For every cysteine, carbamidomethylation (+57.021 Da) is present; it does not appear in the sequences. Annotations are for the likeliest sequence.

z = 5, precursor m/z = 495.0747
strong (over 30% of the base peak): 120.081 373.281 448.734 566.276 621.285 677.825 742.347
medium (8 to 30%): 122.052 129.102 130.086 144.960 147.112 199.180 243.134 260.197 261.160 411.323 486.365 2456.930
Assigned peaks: 147.112 [y1 +K]; 260.197 [y2 +L]; 373.281 [y3 +L]; 486.365 [y4 +L]; 448.734 [b8^2]; 621.285 [b11^2 +CGQ]; 677.825 [b12^2 +L]; 742.347 [b13^2 +E]; 129.102 [y1-18]; 130.086 [y1-17]; 243.134 [int(LE)]; 261.160 [int(FL)]; 120.081 [imm(F)]
Plausible peptides:
* KPLHYAADCGQLEILEFLLLK [90%]
Modifications: only the fixed ones | Calculated mass: 2470.3294 Da | Error: +3.1 ppm | From protein: Myotrophin (MTPN, P58546) | Position in protein: 37-57 | Protein's organism: Homo sapiens | Order taken from the database: K1-D8, C9-Q11, I14-F17

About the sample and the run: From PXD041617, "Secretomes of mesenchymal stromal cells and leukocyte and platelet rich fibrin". Sample source (organism): Homo sapiens. Recorded for this sample: material: L-PRF conditioned medium; extract: conditioned medium, 3 kDa ultrafiltration. enzyme=trypsin. Note that the data were acquired on LTQ Orbitrap Elite with HCD fragmentation.